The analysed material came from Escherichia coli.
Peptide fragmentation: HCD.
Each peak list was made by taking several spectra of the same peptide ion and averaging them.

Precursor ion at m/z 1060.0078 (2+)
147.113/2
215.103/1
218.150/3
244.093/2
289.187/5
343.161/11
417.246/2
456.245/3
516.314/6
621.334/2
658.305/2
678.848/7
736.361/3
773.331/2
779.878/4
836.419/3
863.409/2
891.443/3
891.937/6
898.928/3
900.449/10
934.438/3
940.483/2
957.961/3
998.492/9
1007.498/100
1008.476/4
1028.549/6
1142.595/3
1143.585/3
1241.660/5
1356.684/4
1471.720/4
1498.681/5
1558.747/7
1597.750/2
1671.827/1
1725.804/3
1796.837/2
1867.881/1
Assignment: VDQLSNDVNAM[Oxidation]RS[Acetyl]DVQAAK
ID confidence: fairly confident
Could also be: -
Formula: C85H143N27O34S
Monoisotopic mass: 2118.0011 Da
Matched intensity: 13%
Bonds covered: 8 of 18
Protein: Major outer membrane lipoprotein Lpp (lpp, P69776)
Location: 41-59
Residues the ladder does not order: V1-D2, S5-D14
Fragment ions:
147.113/2 y1+
215.103/1 b2+
218.150/3 y2+
244.093/2 none
289.187/5 y3+
343.161/11 b3+
417.246/2 y4+
456.245/3 b4+
516.314/6 y5+
621.334/2 none
658.305/2 none
678.848/7 none
736.361/3 none
773.331/2 none
779.878/4 none
836.419/3 none
863.409/2 none
891.443/3 none
891.937/6 none
898.928/3 none
900.449/10 none
934.438/3 none
940.483/2 none
957.961/3 none
998.492/9 none
1007.498/100 none
1008.476/4 none
1028.549/6 none
1142.595/3 none
1143.585/3 none
1241.660/5 none
1356.684/4 none
1471.720/4 none
1498.681/5 none
1558.747/7 none
1597.750/2 none
1671.827/1 none
1725.804/3 none
1796.837/2 none
1867.881/1 none